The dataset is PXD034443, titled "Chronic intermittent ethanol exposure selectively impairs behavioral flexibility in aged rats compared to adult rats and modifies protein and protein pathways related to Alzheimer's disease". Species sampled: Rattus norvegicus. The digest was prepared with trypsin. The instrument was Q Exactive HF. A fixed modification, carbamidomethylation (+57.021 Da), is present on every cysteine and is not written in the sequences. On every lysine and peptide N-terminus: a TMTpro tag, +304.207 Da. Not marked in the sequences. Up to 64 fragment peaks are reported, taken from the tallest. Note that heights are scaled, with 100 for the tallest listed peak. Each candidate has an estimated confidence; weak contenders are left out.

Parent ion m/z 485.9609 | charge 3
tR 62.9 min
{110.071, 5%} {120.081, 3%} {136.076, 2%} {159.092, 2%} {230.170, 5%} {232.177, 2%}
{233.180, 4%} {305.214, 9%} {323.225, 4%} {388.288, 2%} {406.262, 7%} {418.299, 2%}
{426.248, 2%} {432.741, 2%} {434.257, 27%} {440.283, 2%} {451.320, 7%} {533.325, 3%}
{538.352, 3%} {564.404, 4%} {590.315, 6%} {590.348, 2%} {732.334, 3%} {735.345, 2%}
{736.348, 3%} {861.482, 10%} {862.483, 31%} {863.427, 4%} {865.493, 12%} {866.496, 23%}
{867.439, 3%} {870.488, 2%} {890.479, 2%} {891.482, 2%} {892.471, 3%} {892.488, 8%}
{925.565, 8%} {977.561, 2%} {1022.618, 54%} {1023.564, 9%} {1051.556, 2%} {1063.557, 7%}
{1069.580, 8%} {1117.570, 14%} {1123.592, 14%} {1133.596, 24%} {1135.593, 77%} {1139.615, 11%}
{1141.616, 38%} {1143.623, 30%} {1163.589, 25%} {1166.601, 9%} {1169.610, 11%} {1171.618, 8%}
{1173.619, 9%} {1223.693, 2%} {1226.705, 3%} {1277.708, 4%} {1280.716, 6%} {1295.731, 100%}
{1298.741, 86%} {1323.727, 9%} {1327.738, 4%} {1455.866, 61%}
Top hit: EPPLELK, carrying a sodium ion in place of a proton (+21.982 Da) at an undetermined site
Est. probability: 25%
Lower-ranked matches: none close
Ion assignments: 305.214 -> intact tag, 406.262 -> a1, 434.257 -> b1, 451.320 -> y1, 564.404 -> y2, 892.471 -> b5, 925.565 -> y5, 1022.618 -> y6, 1455.866 -> precursor